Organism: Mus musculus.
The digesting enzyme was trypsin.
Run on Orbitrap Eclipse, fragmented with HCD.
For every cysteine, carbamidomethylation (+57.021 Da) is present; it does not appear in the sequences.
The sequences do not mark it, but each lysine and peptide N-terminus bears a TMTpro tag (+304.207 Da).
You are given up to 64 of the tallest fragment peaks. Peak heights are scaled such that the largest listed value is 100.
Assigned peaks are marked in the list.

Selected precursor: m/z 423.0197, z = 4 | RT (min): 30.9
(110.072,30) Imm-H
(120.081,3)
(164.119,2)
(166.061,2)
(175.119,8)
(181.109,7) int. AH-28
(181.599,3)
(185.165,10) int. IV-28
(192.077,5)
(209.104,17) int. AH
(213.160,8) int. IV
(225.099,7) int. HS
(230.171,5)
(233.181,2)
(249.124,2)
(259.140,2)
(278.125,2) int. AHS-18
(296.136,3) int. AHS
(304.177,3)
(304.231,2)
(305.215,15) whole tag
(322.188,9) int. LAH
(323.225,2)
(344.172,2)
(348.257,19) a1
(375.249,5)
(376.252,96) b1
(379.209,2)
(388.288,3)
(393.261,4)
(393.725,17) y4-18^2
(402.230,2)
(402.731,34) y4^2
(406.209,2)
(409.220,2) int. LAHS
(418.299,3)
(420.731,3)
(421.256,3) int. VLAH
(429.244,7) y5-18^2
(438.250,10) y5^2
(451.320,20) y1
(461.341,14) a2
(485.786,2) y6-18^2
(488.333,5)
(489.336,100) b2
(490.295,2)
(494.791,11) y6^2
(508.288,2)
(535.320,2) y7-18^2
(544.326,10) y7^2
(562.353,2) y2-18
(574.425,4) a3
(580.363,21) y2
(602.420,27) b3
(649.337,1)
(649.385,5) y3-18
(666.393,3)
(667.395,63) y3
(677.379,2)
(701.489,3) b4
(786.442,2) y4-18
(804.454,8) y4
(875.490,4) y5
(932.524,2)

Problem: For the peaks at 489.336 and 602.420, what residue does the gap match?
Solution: The residue matching the gap of 113.084 is leucine or isoleucine (L/I), residue mass 113.084.

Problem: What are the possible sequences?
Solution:
  ALIVLAHSEK [99%]

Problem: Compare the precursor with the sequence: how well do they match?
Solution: The theoretical m/z is 423.0193, which gives an error of +0.9 ppm.